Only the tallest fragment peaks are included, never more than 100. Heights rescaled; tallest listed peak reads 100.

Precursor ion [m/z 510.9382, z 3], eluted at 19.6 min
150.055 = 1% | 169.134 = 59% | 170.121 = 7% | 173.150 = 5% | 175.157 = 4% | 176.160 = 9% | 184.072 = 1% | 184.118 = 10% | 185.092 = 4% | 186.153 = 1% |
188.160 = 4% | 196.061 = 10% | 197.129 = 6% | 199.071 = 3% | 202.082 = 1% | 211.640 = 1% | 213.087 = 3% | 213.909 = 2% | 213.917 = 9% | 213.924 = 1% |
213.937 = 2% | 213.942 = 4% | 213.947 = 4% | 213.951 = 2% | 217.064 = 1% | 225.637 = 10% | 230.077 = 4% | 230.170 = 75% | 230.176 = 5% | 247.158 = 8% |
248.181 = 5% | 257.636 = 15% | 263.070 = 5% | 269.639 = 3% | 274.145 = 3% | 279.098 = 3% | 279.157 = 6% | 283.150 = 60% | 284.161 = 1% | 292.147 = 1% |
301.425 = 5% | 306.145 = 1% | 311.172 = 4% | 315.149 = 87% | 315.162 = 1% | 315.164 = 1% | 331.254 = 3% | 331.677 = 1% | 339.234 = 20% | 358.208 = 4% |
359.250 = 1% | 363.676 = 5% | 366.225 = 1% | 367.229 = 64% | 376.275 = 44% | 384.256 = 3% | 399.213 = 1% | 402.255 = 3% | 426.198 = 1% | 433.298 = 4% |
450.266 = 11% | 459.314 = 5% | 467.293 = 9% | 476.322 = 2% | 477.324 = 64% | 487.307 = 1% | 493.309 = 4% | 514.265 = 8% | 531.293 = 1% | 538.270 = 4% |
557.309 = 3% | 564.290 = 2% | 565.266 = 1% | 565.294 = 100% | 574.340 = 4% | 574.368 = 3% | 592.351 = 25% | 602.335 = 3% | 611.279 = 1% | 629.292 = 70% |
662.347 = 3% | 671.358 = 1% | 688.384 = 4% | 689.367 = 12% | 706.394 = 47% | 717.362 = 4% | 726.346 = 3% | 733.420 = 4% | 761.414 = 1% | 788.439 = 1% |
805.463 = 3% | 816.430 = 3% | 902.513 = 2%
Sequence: [TMT6plex]-HM[Oxidation]DPVNDTK[TMT6plex] (99%)
Mods: a TMT 6/10/11-plex tag on the N-terminus, oxidation on M2 and a TMT 6/10/11-plex tag on K9
Calculated monoisotopic mass: 1529.7914 Da
Mass error: +0.9 ppm
Bond coverage: 8 of 8
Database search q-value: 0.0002
From protein: Rho GTPase-activating protein 39 (Arhgap39, P59281)
Stretches of unproven order: none
What each peak is:
internal PV-CO 169.134
b1++ 184.118
internal DP-CO 185.092
internal PV 197.129
internal ND-CO 202.082
internal DP 213.087
internal ND 230.077
intact tag 230.170
b2++ 257.636
internal M[Oxidation]D 263.070
b3-H2O++ 306.145
internal PVN 311.172
b3++ 315.149
a1 339.234
y1-NH3 359.250
b4++ 363.676
b1 367.229
y1 376.275
internal DPVN 426.198
b2-CH4SO 450.266
y2-H2O 459.314
y2 477.324
b2 514.265
b3-CH4SO 565.294
y3-H2O 574.340
y3 592.351
b3-H2O 611.279
b3 629.292
b4-CH4SO 662.347
y4-H2O 688.384
y4-NH3 689.367
y4 706.394
b4 726.346
b5-CH4SO 761.414
y5-NH3 788.439
y5 805.463
y6 902.513

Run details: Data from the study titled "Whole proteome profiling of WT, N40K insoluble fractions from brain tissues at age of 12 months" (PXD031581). The specimen is from Mus musculus. Sample details: run type: fraction series; material: hippocampus; time: 12 months of age; extract: RIPA-insoluble fraction (8 M urea, 2% SDS); tmt mix: wild type and N40K transgenic; fraction: 33. For digestion, trypsin was used. The instrument in this experiment was Q Exactive HF; ions were fragmented by HCD.